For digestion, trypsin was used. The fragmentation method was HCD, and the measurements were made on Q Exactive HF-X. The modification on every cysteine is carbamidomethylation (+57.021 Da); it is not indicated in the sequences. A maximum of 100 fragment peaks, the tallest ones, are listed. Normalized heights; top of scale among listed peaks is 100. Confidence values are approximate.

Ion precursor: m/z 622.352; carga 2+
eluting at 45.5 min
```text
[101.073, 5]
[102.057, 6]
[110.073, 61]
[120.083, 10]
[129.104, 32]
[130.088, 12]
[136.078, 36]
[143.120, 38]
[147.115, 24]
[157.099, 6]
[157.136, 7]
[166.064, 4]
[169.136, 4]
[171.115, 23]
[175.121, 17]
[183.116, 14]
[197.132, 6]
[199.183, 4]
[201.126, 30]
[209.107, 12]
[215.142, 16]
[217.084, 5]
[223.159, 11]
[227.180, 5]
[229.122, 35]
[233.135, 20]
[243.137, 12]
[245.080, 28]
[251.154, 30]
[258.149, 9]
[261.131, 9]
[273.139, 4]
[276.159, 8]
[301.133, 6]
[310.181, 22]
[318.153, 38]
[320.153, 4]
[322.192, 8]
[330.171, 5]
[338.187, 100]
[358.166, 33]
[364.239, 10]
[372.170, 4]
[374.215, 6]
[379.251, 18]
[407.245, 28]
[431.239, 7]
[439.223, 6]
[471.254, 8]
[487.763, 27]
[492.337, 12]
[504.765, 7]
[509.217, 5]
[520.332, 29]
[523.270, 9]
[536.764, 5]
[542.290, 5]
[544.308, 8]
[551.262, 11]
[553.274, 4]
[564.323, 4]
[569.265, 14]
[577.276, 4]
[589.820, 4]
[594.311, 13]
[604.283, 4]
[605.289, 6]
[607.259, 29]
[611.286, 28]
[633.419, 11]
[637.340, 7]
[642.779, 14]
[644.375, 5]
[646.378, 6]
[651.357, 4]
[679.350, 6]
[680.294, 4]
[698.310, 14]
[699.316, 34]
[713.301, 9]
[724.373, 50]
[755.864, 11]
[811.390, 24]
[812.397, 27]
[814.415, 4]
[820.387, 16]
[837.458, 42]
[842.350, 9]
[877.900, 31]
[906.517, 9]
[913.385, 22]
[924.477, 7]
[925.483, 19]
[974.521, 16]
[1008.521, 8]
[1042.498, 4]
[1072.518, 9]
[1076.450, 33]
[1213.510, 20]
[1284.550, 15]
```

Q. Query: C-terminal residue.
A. Arginine, i.e. R.

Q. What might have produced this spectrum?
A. GVLHLIGTDYR (almost certain, 99%)

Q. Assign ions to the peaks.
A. 175.121 = y1, 338.187 = y2, 611.286 = y5, 724.373 = y6, 837.458 = y7, 974.521 = y8, 487.763 = y8++, 544.308 = y9++, 157.099 = b2, 407.245 = b4, 520.332 = b5, 633.419 = b6, 906.517 = b9, 129.104 = a2, 379.251 = a4, 492.337 = a5, 364.239 = internal LHL, 110.073 = imm. H, 136.078 = imm. Y
Likely also present: GIM[Oxidation]ILEGSDYK/2 at m/z 621.31, with 147.115 = y1, 171.115 = b2, 310.181 = y2, 318.153 = b3, 431.239 = b4, 569.265 = y5, 698.310 = y6, 811.390 = y7, 924.477 = y8